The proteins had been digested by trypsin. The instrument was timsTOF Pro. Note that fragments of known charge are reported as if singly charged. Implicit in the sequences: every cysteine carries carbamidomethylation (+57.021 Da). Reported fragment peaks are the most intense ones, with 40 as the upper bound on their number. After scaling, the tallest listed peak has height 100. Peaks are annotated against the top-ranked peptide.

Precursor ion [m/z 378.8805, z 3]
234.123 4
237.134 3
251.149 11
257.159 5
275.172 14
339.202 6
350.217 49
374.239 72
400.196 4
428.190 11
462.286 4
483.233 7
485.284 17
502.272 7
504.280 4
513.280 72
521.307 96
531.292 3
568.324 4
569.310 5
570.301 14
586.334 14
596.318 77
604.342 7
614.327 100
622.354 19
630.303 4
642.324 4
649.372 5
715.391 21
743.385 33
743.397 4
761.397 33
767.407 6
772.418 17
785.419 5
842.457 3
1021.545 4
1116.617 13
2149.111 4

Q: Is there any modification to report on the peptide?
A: None.

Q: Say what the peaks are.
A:
m/z 275.172: y2 +QK
m/z 374.239: y3 +V
m/z 521.307: y4 +F
m/z 622.354: y5 +T
m/z 785.419: y6 +Y
m/z 1021.545: y8 +HV
m/z 251.149: b2 +IH
m/z 350.217: b3 +V
m/z 513.280: b4 +Y
m/z 614.327: b5 +T
m/z 761.397: b6 +F
m/z 257.159: y2-H2O
m/z 504.280: y4-NH3
m/z 604.342: y5-H2O
m/z 767.407: y6-H2O
m/z 502.272: y8-H2O(2+)
m/z 596.318: b5-H2O
m/z 743.385: b6-H2O
m/z 842.457: b7-H2O
m/z 485.284: a4
m/z 586.334: a5
m/z 237.134: int HV
m/z 400.196: int HVY

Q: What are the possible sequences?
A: IHVYTFVQK (prob. 99%)

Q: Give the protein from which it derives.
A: Ectonucleoside triphosphate diphosphohydrolase 5 (Entpd5, Q9WUZ9), residues 61 to 69.